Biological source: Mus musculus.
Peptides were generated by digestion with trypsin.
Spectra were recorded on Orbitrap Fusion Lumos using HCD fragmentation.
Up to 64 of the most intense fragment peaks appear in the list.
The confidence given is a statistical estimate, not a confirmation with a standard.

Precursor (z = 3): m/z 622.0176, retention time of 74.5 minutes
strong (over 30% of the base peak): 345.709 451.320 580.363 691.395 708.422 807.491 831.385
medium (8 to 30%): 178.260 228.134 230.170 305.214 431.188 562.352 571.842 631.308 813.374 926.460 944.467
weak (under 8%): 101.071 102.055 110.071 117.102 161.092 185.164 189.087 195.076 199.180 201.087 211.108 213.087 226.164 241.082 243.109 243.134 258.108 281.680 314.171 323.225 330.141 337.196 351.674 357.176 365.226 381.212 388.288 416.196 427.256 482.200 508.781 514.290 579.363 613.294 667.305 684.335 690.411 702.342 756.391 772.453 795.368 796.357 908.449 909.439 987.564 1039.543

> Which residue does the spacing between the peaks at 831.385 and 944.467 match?
The gap comes to 113.082. The residue that fits is leucine or isoleucine (L/I), residue mass 113.084.

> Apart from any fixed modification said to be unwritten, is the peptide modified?
Yes, this peptide has a TMTpro tag on K15.

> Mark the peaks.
[(101.071, "imm(Q)"), (102.055, "imm(E)"), (161.092, "a2"), (189.087, "b2"), (201.087, "AE internal"), (226.164, "y1++"), (228.134, "VQ internal"), (243.109, "GGQ internal"), (243.134, "EL internal"), (258.108, "QE internal"), (281.680, "y2-H2O++"), (305.214, "tag ion"), (314.171, "LAE internal"), (330.141, "SGGQ internal"), (345.709, "y3-H2O++"), (357.176, "VQE internal"), (427.256, "LAEL internal"), (431.188, "b5"), (451.320, "y1"), (562.352, "y2-H2O"), (580.363, "y2"), (613.294, "b7-H2O"), (631.308, "b7"), (684.335, "b8-H2O"), (690.411, "y3-H2O"), (691.395, "y3-NH3"), (702.342, "b8"), (708.422, "y3"), (772.453, "y11-H2O++"), (807.491, "y4"), (813.374, "b9-H2O"), (831.385, "b9"), (926.460, "b10-H2O"), (944.467, "b10"), (1039.543, "b11-H2O")]

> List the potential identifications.
TSGGQSLAELIVQEK[+304.2071]
Reliability: 0.99

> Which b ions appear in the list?
b2, b5, b7, b8, b9 and b10.